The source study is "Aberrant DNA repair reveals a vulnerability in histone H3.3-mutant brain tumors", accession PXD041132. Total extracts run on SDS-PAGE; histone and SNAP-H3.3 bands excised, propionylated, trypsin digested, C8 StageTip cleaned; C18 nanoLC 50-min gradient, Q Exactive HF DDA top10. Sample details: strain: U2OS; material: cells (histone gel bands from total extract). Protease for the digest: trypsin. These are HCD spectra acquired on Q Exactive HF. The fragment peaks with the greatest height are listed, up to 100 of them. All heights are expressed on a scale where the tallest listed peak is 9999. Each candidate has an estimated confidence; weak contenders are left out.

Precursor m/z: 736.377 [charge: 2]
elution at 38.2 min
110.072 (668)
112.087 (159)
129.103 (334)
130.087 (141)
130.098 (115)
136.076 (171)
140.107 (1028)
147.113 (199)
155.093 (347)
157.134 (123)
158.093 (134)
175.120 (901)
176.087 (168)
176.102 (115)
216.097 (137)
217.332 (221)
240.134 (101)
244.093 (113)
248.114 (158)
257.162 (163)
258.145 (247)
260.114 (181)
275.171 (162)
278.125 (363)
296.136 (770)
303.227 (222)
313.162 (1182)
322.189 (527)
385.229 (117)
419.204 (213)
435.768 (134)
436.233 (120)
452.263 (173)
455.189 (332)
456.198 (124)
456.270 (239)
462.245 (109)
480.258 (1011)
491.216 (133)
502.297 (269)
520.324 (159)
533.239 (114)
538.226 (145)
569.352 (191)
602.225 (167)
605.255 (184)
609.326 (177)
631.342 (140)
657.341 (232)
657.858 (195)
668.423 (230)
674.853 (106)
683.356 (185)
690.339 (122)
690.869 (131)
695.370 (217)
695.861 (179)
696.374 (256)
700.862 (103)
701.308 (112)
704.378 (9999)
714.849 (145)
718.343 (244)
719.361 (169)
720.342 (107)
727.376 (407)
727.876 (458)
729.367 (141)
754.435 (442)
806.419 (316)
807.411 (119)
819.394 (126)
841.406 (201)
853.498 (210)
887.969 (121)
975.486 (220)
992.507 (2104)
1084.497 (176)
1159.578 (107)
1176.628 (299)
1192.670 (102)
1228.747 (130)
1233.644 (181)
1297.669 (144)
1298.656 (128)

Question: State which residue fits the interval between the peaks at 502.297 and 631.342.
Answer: They sit 129.045 apart, and that matches glutamate (E) (residue mass 129.043).

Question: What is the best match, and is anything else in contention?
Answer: ASHK(prop)PTYENLQK
Confidence: 0.90

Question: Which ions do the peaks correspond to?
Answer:
  110.072 H immonium
  129.103 y1-H2O
  130.087 y1-NH3
  136.076 Y immonium
  147.113 y1
  257.162 y2-H2O
  258.145 y2-NH3
  275.171 y2
  278.125 b3-H2O
  296.136 b3
  452.263 a4
  462.245 b4-H2O
  480.258 b4
  491.216 internal-PTYE
  502.297 y4
  605.255 internal-PTYEN
  631.342 y5
  657.341 y10++
  700.862 y11++
  718.343 internal-PTYENL
  727.376 precursor-H2O++
  727.876 precursor-NH3++
  975.486 y8-NH3
  992.507 y8
  1084.497 b9
  1176.628 y9

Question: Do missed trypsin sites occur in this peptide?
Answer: Zero missed sites.